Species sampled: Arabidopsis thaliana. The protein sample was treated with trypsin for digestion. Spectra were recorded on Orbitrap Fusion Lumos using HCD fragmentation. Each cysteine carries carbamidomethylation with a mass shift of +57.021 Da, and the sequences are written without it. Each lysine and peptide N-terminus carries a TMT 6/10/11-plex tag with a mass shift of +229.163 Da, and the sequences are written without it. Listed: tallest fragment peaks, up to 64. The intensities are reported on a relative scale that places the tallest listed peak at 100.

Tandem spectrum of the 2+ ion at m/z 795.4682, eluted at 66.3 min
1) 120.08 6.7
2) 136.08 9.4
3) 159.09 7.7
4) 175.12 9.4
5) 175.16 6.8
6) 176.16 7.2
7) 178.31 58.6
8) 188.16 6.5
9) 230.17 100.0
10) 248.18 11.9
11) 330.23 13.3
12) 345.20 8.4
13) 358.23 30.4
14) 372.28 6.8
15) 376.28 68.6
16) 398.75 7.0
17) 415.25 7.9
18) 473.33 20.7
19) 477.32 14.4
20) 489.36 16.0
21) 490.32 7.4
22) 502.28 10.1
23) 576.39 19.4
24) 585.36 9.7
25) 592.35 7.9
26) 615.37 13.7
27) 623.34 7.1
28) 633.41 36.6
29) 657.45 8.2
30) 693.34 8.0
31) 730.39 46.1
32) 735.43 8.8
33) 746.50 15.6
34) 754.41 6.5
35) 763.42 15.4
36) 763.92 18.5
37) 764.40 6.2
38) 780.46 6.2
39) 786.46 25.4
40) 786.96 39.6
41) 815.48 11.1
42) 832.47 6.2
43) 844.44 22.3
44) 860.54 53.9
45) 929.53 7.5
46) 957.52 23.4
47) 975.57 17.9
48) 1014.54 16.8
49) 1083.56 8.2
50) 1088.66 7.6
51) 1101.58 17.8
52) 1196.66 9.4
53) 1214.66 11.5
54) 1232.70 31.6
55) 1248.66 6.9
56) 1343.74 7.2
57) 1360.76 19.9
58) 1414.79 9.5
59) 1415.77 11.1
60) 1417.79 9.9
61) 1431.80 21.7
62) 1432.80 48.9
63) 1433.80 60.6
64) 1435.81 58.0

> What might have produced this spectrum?
QGSLDNLGSLK
Probability: 99%
Close rivals: none in contention

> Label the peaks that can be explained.
376.28 y1 | 489.36 y2 | 576.39 y3 | 633.41 y4 | 746.50 y5 | 860.54 y6 | 975.57 y7 | 1088.66 y8 | 1232.70 y10 | 358.23 b1 | 415.25 b2 | 502.28 b3 | 615.37 b4 | 730.39 b5 | 844.44 b6 | 957.52 b7 | 1014.54 b8 | 1101.58 b9 | 1214.66 b10 | 1083.56 b9-H2O | 1196.66 b10-H2O | 330.23 a1 | 929.53 a7 | 786.46 p-H2O^2+ | 786.96 p-NH3^2+ | 230.17 intact tag

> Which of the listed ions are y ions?
y1, y2, y3, y4, y5, y6, y7, y8 and y10.